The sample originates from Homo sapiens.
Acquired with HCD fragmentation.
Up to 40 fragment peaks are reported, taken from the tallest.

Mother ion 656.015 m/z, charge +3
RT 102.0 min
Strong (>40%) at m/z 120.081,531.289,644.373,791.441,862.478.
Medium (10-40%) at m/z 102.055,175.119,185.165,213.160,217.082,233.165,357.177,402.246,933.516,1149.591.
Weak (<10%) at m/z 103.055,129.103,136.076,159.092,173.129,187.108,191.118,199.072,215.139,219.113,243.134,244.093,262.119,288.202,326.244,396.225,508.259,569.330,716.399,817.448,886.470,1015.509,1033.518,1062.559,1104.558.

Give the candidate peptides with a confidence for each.
VLLENFTSEAAFIENLR, 99%

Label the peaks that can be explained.
175.119 [y(1)], 288.202 [y(2)], 402.246 [y(3)], 531.289 [y(4)], 644.373 [y(5)], 791.441 [y(6)], 396.225 [y(6) 2+], 862.478 [y(7)], 933.516 [y(8)], 1062.559 [y(9)], 1149.591 [y(10)], 213.160 [b(2)], 326.244 [b(3)], 569.330 [b(5)], 716.399 [b(6)], 817.448 [b(7)], 1033.518 [b(9)], 1104.558 [b(10)], 886.470 [b(8)-H2O], 1015.509 [b(9)-H2O], 185.165 [a(2)], 191.118 [AF-CO internal], 199.072 [SE-H2O internal], 215.139 [LE-CO internal], 217.082 [SE internal], 219.113 [AF internal], 243.134 [LE internal], 244.093 [EN internal], 262.119 [NF internal], 357.177 [LEN internal], 102.055 [immonium E], 120.081 [immonium F]

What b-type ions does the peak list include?
b2, b3, b5, b6, b7, b9 and b10.

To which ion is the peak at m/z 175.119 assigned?
m/z 175.119, ion y(1), the last residue (R), charge 1+.

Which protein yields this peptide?
Unconventional myosin-Ic (MYO1C, O00159), residues 52 to 68.

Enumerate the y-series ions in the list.
y1, y2, y3, y4, y5, y6, y7, y8, y9 and y10.